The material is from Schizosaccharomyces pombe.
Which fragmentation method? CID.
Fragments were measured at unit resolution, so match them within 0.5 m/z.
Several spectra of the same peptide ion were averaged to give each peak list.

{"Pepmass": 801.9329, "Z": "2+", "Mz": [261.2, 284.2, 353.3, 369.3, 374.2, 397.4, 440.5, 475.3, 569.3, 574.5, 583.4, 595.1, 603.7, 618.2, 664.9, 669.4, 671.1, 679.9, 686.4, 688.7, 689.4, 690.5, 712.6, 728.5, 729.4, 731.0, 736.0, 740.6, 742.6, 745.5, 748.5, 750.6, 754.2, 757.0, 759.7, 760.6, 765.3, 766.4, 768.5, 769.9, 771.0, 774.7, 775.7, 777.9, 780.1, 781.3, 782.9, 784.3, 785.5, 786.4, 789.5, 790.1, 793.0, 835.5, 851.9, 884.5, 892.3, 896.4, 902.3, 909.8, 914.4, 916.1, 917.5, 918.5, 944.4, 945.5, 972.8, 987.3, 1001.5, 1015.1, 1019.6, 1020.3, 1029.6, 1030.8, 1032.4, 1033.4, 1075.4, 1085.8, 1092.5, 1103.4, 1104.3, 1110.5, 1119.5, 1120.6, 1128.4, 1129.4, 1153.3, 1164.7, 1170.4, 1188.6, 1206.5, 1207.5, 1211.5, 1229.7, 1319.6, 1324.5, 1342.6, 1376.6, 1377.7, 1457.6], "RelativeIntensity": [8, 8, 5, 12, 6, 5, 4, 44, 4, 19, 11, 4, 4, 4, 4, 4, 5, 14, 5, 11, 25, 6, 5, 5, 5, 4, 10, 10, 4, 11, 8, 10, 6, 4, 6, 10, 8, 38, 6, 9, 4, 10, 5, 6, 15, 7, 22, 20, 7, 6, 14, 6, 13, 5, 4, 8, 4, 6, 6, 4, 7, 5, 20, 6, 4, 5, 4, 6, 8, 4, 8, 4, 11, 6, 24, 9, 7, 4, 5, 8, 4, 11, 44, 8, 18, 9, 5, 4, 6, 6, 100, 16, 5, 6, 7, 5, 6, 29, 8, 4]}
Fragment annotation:
| m/z | ion |
|---|---|
| 261.2 | y2 +NK |
| 374.2 | y3 +L |
| 475.3 | y4 +T |
| 574.5 | y5 +V |
| 689.4 | y6 +D |
| 917.5 | y8 +DL |
| 1032.4 | y9 +D |
| 1119.5 | y10 +S |
| 1206.5 | y11 +S |
| 1319.6 | y12 +L |
| 1376.6 | y13 +G |
| 688.7 | y13 2+ |
| 745.5 | y14 2+ +L |
| 284.2 | b3 +LLG |
| 397.4 | b4 +L |
| 686.4 | b7 +SSD |
| 914.4 | b9 +DL |
| 1029.6 | b10 +D |
| 1128.4 | b11 +V |
| 1229.7 | b12 +T |
| 1342.6 | b13 +L |
| 1188.6 | y11-H2O |
| 679.9 | y13-H2O 2+ |
| 896.4 | b9-H2O |
| 1110.5 | b11-H2O |
| 1211.5 | b12-H2O |
| 369.3 | a4 |
| 1001.5 | a10 |
| 793.0 | p-H2O 2+ |
| 690.5 | y6 isotope |
| 918.5 | y8 isotope |
| 1033.4 | y9 isotope |
| 1120.6 | y10 isotope |
| 1129.4 | b11 isotope |
| 1207.5 | y11 isotope |
| 1377.7 | y13 isotope |
Best match: LLGLSSDDLDVTLNK
Assignment confidence: 99%
Bonds covered: 12 of 14; Taxon: Schizosaccharomyces pombe